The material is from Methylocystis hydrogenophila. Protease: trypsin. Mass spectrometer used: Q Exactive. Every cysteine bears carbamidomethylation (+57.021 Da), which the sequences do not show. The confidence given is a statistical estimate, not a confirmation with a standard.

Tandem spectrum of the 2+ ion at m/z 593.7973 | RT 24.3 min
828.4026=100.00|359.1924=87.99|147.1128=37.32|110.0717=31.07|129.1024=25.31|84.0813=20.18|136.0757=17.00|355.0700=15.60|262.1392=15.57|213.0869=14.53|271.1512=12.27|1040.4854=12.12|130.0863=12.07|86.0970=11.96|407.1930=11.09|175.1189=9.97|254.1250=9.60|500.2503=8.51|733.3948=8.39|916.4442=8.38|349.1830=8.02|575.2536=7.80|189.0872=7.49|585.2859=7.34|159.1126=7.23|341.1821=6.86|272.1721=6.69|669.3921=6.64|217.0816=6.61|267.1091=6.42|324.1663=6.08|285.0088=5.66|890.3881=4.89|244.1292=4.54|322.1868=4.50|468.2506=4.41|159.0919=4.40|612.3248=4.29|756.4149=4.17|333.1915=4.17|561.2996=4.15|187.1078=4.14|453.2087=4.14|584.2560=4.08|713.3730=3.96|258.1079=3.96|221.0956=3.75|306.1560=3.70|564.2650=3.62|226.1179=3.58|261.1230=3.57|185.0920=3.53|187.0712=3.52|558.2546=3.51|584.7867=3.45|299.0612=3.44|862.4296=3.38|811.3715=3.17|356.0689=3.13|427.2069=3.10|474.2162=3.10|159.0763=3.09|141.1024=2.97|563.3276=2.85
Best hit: NRPMLTDPDK (99%)
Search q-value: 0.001
Residues whose order the peaks leave open: N1-R2, P3-L5
Peak assignments:
| m/z | ion |
|---|---|
| 147.1128 | y1 +K |
| 262.1392 | y2 +D |
| 359.1924 | y3 +P |
| 474.2162 | y4 +D |
| 916.4442 | y8 |
| 271.1512 | b2 +NR |
| 612.3248 | b5 +PML |
| 713.3730 | b6 +T |
| 828.4026 | b7 +D |
| 1040.4854 | b9 +PD |
| 129.1024 | y1-18 |
| 130.0863 | y1-17 |
| 244.1292 | y2-18 |
| 341.1821 | y3-18 |
| 254.1250 | b2-17 |
| 811.3715 | b7-17 |
| 584.7867 | precursor-18^2+ |
| 585.2859 | precursor-17^2+ |
| 185.0920 | int(DP-28) |
| 189.0872 | int(TD-28) |
| 213.0869 | int(DP) |
| 217.0816 | int(TD) |
| 558.2546 | int(PMLTD) |
| 84.0813 | K-17 immonium |
| 86.0970 | L/I immonium |